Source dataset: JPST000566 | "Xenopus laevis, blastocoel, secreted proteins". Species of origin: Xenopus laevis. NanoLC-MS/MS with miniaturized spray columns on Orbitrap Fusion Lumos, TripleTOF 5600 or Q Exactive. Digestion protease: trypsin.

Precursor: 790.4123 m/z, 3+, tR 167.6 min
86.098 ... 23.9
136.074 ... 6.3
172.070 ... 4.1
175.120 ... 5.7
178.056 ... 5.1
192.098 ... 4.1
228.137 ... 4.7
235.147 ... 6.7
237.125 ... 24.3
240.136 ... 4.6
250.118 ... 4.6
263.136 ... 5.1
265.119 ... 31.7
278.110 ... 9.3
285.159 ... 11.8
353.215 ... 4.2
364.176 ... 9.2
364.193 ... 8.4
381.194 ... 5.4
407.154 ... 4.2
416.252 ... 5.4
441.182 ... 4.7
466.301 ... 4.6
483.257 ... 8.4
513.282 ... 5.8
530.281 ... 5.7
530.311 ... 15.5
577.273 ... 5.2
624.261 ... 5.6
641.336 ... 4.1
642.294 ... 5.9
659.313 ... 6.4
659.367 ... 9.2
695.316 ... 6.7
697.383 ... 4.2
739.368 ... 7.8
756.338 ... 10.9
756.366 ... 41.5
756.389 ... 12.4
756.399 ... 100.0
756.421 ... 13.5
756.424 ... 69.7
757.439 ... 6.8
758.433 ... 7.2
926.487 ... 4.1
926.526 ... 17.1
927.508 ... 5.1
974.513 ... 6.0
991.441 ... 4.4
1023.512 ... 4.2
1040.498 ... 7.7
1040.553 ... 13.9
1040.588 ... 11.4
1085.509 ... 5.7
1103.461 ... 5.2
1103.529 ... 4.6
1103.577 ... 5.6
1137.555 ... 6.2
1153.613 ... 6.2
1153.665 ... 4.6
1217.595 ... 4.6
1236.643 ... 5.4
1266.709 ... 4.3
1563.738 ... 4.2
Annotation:
175.120: y1
416.252: y4
530.311: y5
659.367: y6
756.399: y7
926.487: y9
1040.553: y10
1153.613: y11
1266.709: y12
265.119: b2
364.193: b3
1103.529: b9
513.282: y5-17
641.336: y6-18
739.368: y7-17
1023.512: y10-17
624.261: b5-17
1085.509: b9-18
237.125: a2
172.070: int. NG
228.137: int. LN
235.147: int. YV-28
250.118: int. YN-28
263.136: int. YV
278.110: int. YN
285.159: int. LNG
407.154: int. NYE
441.182: int. YNY
86.098: immonium L/I
136.074: immonium Y
Sequences that fit: {"TYVYNYEGIILNGIPENGLAR": "99%"}
PTMs: none | Chemical formula: C108H165N27O33 | Calculated mass: 2368.2063 Da | Mass error: +3.7 ppm | Intensity explained: 52% | Bond coverage: 11 of 20 | Stretches of unproven order: T1-Y2, Y4-I9, G13-I14, G18-A20